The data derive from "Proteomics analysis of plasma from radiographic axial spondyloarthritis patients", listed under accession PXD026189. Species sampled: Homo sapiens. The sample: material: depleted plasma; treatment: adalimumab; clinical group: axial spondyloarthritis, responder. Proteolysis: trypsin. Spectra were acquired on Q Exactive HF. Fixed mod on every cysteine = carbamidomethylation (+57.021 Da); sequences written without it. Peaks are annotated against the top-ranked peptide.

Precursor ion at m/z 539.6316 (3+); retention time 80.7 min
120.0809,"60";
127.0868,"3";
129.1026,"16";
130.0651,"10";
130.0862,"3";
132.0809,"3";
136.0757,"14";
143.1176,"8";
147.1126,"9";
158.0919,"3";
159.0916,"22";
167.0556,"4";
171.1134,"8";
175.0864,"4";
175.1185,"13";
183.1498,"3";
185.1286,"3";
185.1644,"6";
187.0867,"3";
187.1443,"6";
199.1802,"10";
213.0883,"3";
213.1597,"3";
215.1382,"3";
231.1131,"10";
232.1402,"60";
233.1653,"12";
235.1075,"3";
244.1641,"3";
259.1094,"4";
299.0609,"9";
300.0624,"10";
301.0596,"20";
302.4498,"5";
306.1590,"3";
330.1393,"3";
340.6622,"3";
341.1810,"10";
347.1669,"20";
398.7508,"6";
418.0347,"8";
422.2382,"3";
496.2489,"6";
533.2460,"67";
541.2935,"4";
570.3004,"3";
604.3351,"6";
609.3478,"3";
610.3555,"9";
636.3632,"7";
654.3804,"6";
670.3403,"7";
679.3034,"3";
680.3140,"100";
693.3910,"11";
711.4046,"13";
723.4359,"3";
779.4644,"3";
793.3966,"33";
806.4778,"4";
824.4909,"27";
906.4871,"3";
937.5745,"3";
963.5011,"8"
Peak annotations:
- y5, 680.3140
- y4, 533.2460
- immonium F, 120.0809
- y2, 232.1402
- y6, 793.3966
- b8, 824.4909
- immonium W, 159.0916
- y3, 347.1669
- b7, 711.4046
- y1, 175.1185
- b7-H2O, 693.3910
- b3, 341.1810
- IG-CO internal, 143.1176
- IG internal, 171.1134
- y8, 963.5011
- b6-H2O, 636.3632
- TI-CO internal, 187.1443
- b6, 654.3804
- b5, 541.2935
- b8-H2O, 806.4778
- y1-NH3, 158.0919
- y5++, 340.6622
- b4-H2O, 422.2382
- b9, 937.5745
- b2, 213.0883
- y3-NH3, 330.1393
- TI internal, 215.1382
- y7, 906.4871
Proposed sequence: PDKVTIGLLFWDGR
Reliability: high
Calculated mass: 1615.8722 Da | Precursor error: +0.5 ppm | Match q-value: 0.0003 | Protein match: Inter-alpha-trypsin inhibitor heavy chain H4 (ITIH4, Q14624) | Taxon: Homo sapiens